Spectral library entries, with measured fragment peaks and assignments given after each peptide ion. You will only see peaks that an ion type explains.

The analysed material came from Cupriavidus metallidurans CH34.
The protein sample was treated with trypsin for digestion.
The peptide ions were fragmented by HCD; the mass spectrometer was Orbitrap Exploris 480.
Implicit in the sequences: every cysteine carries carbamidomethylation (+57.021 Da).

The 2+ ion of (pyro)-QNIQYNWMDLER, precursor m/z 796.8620
159.092/61[imm(W)] 175.119/100[y1]
311.172/91[a3] 339.164/64[b3]
532.277/28[y4] 663.319/46[y5]
849.401/27[y6] 963.429/60[y7]
1126.494/69[y8]
Estimated confidence: 0.99

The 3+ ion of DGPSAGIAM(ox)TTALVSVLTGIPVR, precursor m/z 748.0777
169.133/17[int(PV-CO)] 175.119/30[y1]
185.092/17[int(PS)] 197.128/23[int(PV)]
211.145/15[int(IP)] 354.215/22[y3-NH3]
371.235/57[y3] 410.169/21[b5-H2O]
428.179/19[b5] 484.319/18[y4]
541.346/100[y5] 642.394/86[y6]
755.474/77[y7] 854.548/39[y8]
941.574/61[y9] 1040.642/16[y10]
1071.484/29[b12-H2O] 1089.480/39[b12]
1202.593/21[b13]
Estimated confidence: 0.99

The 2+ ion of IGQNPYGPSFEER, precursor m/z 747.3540
171.113/8[b2] 175.119/17[y1]
186.087/10[int(GQ)] 233.128/13[int(PY-CO)]
243.108/8[int(QN)] 261.125/3[int(PY)]
299.170/14[b3] 300.128/10[int(GQN)]
304.162/11[y2] 318.142/4[int(PYG)]
382.679/5[y6^2] 396.193/5[b4-NH3]
413.214/7[b4] 541.247/8[y9^2]
656.303/4[b6-NH3] 764.355/32[y6]
821.381/52[y7] 984.442/25[y8]
1081.492/100[y9] 1195.524/16[y10]
Estimated confidence: 0.99